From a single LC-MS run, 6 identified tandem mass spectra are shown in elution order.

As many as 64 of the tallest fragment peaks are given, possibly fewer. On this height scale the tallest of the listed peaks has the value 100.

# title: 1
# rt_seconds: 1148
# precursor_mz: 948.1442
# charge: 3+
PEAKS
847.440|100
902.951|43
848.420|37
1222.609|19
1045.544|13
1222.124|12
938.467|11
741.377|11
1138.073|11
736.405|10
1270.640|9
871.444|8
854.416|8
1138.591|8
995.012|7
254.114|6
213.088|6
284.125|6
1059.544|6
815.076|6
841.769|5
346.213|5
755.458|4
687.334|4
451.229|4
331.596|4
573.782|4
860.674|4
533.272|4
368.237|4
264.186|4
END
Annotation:
- y3 +QAK, 346.213
- y14 2+, 741.377
- y16 2+ +PE, 854.416
- y17 2+ +P, 902.951
- y18 2+ +A, 938.467
- y19 2+ +L, 995.012
- y20 2+ +T, 1045.544
- y22 2+ +GQ, 1138.073
- y24 2+ +PA, 1222.124
- y25 2+ +P, 1270.640
- y25 3+, 847.440
- b2-H2O, 213.088
- b3-H2O, 284.125
Possible sequences:
- ETAPPAGQTLAPPEPADRTPASPQDQAK at M+1 90%
Chemical formula: C121H193N35O44
Calculated mass: 2840.3941 Da

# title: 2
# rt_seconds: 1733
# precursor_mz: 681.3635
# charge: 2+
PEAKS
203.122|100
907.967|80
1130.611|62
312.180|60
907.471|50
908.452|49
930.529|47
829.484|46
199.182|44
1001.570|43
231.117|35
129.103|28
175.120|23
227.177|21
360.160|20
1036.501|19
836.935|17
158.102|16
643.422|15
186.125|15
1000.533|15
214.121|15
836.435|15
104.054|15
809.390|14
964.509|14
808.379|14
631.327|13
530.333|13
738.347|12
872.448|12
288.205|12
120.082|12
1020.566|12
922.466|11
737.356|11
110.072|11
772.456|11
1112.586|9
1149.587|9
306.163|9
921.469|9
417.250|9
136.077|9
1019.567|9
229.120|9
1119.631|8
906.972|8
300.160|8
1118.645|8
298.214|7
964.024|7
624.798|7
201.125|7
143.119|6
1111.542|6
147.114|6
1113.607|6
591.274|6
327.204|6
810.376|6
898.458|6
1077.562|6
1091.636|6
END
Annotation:
- y1 +R, 175.120
- y2 +I, 288.205
- y3 +E, 417.250
- y4 +I, 530.333
- y5 +I, 643.422
- y6 +E, 772.456
- y7 +G, 829.484
- y8 +T, 930.529
- y9 +A, 1001.570
- y10 +E, 1130.611
- b2 +MV, 231.117
- b3 +E, 360.160
- a2, 203.122
- VEA internal, 300.160
- imm. M, 104.054
Possible sequences:
- MVEATGEIIEIR at M+1 99%
Chemical formula: C58H101N15O20S
Calculated mass: 1359.7068 Da

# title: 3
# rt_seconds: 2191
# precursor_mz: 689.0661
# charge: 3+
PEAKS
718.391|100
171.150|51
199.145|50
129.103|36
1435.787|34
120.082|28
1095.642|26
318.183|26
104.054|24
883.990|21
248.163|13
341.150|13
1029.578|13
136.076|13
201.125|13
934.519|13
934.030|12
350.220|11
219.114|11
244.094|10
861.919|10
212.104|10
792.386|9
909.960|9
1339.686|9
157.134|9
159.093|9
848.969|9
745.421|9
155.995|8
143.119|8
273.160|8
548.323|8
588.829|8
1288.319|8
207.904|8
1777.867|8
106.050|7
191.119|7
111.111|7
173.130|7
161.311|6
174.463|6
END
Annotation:
- y2 +TK, 248.163
- y6, 745.421
- y9 +PPR, 1095.642
- y9 2+, 548.323
- y12 +PNE, 1435.787
- y12 2+, 718.391
- y15 2+ +AFI, 883.990
- b2 +VV, 199.145
- y1-H2O, 129.103
- a2, 171.150
- AF-CO internal, 191.119
- PN internal, 212.104
- AF internal, 219.114
- NE internal, 244.094
- VAF internal, 318.183
- PNE internal, 341.150
- imm. F, 120.082
- imm. W, 159.093
Possible sequences:
- VVVAFIPNEPPRWPTLTK at M+1 90%
Chemical formula: C99H154N24O24
Calculated mass: 2063.1568 Da

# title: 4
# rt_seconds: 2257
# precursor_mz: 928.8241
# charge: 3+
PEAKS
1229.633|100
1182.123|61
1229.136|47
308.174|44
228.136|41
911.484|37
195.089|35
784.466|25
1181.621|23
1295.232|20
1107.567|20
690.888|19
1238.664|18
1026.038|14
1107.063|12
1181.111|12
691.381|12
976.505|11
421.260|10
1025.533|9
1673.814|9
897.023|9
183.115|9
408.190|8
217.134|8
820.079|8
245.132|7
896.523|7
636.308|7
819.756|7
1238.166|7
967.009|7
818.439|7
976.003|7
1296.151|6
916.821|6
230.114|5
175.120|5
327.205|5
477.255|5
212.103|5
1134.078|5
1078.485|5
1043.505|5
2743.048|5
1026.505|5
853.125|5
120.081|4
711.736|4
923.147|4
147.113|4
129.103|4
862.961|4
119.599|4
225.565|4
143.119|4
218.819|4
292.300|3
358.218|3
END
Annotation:
- y1 +R, 175.120
- y8, 784.466
- y13 2+, 690.888
- y17 2+, 862.961
- y18 2+ +P, 911.484
- y19 2+ +E, 976.003
- y20 2+ +V, 1025.533
- y21 2+ +Y, 1107.063
- y23 2+ +PF, 1229.136
- b3 +GAV, 228.136
- b4 +V, 327.205
- GTA-H2O internal, 212.103
- GTA internal, 230.114
- PFYVE internal, 636.308
- imm. F, 120.081
- y19 2+ iso1, 976.505
- y20 2+ iso1, 1026.038
- y21 2+ iso1, 1107.567
- y23 2+ iso1, 1229.633
Possible sequences:
- GAVVPFYVEPGTADPDRLDPAALSAVR at M+1 90%
Chemical formula: C125H195N33O39
Calculated mass: 2782.4290 Da

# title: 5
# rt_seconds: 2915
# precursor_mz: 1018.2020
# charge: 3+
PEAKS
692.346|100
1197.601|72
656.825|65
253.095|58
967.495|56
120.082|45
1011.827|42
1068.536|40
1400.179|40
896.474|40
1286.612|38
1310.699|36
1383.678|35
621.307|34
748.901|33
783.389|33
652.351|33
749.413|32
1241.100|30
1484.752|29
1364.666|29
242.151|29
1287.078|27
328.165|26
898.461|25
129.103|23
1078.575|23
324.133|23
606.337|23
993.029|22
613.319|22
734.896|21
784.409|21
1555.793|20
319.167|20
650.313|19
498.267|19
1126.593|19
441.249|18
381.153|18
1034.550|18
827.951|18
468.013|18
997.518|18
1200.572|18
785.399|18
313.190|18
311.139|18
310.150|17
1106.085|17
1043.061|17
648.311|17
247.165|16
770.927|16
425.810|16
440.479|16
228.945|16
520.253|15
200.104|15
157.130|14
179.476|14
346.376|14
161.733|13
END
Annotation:
- y6, 652.351
- y7 +M, 783.389
- y8 +L, 896.474
- y9 +A, 967.495
- y11 +ET, 1197.601
- y12 +I, 1310.699
- y14 +SS, 1484.752
- y15 +A, 1555.793
- b10, 1126.593
- b14 2+, 748.901
- b16 2+ +AS, 827.951
- b20 2+, 1043.061
- b21 2+ +A, 1078.575
- y18-NH3 2+, 898.461
- b20-NH3 2+, 1034.550
- ALG internal, 242.151
- QAL internal, 313.190
Possible sequences:
- IDIDRDKAQALGVTASSIETALMTAYAAR at M+1 90%
Chemical formula: C130H219N37O45S
Calculated mass: 3050.5706 Da

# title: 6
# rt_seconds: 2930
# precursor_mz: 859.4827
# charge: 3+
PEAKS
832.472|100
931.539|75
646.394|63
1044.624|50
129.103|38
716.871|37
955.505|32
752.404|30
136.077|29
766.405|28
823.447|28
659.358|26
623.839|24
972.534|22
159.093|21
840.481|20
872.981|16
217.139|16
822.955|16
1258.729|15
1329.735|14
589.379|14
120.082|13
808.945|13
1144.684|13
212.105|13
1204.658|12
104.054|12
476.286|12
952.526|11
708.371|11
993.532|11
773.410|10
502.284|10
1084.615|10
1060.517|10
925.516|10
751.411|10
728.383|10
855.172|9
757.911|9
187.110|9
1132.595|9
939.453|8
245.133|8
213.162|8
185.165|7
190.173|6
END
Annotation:
- y4, 476.286
- y6 +GL, 646.394
- y7 +W, 832.472
- y8 +V, 931.539
- y9 +L, 1044.624
- y11 +DV, 1258.729
- b2 +ML, 245.133
- b4 +TR, 502.284
- b7 +PQL, 840.481
- b8 +D, 955.505
- b10 2+ +KY, 623.839
- b11 2+ +A, 659.358
- b12 2+ +D, 716.871
- b13 2+ +V, 766.405
- b14 2+ +L, 822.955
- b7-NH3, 823.447
- a2, 217.139
- VL-CO internal, 185.165
- VL internal, 213.162
- imm. M, 104.054
- imm. Y, 136.077
- imm. W, 159.093
Possible sequences:
- MLTRPQLDKYADVLVWGLLTSR at M+1 99%
Chemical formula: C117H191N31O32S
Calculated mass: 2574.3992 Da

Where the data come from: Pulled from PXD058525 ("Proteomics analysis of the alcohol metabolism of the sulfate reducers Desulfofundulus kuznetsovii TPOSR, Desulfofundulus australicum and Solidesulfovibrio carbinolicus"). The sample: material: cells; genotype: wild type; treatment: electron donor: methanol; dose: 20 mM; medium: sulfate basal medium with cobalt and vitamin B12; time: mid-exponential phase. The protease used was trypsin. Instrument: Orbitrap Exploris 480 (fragmentation by HCD).